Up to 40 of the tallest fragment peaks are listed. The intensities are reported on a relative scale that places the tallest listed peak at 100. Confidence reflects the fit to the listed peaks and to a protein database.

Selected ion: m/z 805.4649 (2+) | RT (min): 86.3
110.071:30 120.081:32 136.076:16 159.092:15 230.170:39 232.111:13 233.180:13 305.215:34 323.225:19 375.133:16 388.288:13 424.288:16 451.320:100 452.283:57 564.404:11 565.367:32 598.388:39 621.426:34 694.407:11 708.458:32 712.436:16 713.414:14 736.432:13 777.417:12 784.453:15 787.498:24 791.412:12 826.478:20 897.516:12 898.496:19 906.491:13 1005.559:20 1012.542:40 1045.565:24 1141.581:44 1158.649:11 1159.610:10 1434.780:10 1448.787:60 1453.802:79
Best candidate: [TMTpro]-FIFNADFK[TMTpro]
Posterior probability: 0.99
Explained intensity: 47%
Bond coverage: 7 of 7
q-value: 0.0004
Observed mass: 1608.915 Da
Stretches of unproven order: none
Peak identities:
* 120.08 = immonium F
* 305.22 = whole tag
* 424.29 = a1
* 451.32 = y1
* 452.28 = b1
* 565.37 = b2
* 598.39 = y2
* 712.44 = b3
* 713.41 = y3
* 784.45 = y4
* 826.48 = b4
* 897.52 = b5
* 898.50 = y5
* 1012.54 = b6
* 1045.57 = y6
* 1158.65 = y7
* 1159.61 = b7

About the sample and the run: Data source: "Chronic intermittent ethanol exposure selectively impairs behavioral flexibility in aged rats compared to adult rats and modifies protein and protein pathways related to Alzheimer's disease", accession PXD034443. The origin of the sample is Rattus norvegicus. Recorded for this sample: material: hippocampus; time: young adult (8 weeks old at start); tmt mix: ethanol gavage and water gavage rats; fraction: 19. Enzymatic digestion was performed using trypsin. What were the spectra measured on? Q Exactive HF.